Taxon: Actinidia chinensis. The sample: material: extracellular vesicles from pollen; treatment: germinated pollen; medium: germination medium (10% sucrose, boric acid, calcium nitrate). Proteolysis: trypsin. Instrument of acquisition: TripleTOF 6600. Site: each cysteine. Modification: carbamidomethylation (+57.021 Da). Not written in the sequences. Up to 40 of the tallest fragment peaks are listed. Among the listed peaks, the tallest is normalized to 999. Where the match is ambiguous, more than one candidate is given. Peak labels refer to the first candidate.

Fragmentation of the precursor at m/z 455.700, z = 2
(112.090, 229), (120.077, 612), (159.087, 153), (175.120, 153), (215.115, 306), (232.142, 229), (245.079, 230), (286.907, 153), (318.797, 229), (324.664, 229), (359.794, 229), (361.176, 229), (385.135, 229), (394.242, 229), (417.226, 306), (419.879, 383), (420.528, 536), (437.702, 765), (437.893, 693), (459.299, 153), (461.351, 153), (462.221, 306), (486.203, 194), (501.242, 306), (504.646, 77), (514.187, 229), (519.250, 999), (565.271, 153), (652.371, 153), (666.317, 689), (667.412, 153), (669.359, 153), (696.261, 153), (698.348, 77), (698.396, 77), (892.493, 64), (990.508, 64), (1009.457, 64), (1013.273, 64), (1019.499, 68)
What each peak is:
| m/z | ion |
|---|---|
| 175.120 | y1 +R |
| 232.142 | y2 +G |
| 361.176 | y3 +E |
| 519.250 | y5 +GT |
| 666.317 | y6 +F |
| 245.079 | b2 +ED |
| 215.115 | y2-NH3 |
| 501.242 | y5-H2O |
| 324.664 | y6-H2O++ |
Peptide call: EDFGTEGR
Chance of being right: 99%
Elemental formula: C37H55N11O16
Observed mass: 909.385 Da
Stretches of unproven order: E1-D2, G4-T5